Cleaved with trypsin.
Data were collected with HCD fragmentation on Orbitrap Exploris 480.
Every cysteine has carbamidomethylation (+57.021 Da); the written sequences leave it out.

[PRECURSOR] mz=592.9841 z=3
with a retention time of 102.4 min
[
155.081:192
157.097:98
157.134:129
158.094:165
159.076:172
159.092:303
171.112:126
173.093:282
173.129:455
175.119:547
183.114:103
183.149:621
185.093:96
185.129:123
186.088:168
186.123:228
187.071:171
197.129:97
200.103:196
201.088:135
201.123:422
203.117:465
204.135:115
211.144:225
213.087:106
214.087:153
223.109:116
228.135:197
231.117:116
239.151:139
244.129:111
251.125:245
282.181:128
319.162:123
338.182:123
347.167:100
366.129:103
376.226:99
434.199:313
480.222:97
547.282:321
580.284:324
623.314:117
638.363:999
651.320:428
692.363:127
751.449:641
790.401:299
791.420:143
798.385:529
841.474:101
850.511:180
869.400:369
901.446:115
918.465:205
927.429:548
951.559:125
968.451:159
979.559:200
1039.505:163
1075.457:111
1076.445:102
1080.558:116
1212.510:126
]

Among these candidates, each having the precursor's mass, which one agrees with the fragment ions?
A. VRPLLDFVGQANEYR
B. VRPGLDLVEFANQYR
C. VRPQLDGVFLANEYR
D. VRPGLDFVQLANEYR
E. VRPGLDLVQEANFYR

B, VRPGLDLVEFANQYR.

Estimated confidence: very strong, 99%
What each peak is: 175.12: y1, 338.18: y2, 580.28: y4, 651.32: y5, 798.39: y6, 927.43: y7, 638.36: b6, 751.45: b7, 376.23: b7^2, 850.51: b8, 979.56: b9, 158.09: y1-NH3, 239.15: b2-NH3, 951.56: a9